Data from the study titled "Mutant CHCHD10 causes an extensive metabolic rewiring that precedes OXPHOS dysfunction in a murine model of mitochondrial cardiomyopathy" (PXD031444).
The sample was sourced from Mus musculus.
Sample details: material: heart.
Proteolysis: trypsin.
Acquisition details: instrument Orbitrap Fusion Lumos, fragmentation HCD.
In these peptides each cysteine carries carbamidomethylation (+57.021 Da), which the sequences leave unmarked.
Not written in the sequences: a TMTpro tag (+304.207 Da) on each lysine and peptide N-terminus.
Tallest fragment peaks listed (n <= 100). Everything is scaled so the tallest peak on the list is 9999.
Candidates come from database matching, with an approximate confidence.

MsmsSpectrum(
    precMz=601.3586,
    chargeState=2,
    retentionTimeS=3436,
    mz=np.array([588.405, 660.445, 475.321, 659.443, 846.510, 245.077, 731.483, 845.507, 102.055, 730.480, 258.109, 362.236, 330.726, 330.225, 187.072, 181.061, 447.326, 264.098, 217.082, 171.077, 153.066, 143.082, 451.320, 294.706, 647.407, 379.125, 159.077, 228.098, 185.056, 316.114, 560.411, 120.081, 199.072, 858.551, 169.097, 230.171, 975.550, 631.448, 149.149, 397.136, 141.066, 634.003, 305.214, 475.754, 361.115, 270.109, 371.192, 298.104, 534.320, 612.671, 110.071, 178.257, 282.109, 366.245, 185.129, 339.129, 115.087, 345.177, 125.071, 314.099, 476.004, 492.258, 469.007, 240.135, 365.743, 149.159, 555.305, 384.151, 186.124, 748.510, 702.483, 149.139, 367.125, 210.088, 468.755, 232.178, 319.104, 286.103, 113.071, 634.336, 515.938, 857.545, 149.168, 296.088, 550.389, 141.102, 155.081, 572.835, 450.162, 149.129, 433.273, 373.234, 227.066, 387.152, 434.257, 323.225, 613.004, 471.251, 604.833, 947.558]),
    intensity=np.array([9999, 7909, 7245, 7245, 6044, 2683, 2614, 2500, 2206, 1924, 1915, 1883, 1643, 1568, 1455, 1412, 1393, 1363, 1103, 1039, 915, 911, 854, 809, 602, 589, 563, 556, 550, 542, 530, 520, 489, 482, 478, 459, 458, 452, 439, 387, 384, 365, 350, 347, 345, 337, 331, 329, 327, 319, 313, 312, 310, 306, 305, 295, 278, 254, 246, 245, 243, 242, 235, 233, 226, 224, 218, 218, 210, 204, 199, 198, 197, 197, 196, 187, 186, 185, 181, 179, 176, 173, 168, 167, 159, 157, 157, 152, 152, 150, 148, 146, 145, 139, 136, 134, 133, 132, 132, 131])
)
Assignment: QTLPLPAAS
Estimated probability: 0.85
Other candidates: none found
Mods: only the fixed ones
Monoisotopic mass: 1200.7039 Da
Precursor mass error: -1.0 ppm
Backbone bonds with an ion: 4 of 8
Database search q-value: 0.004
From protein: Atypical kinase COQ8B, mitochondrial (Coq8b, Q566J8)
Taxon: Mus musculus
Order not fixed by the main ion series: P4-L5, P6-S9
Assigned peaks:
y2-H2O	159.077
tag ion	305.214
y4	345.177
b1	433.273
b2	534.320
b3	647.407
b5	857.545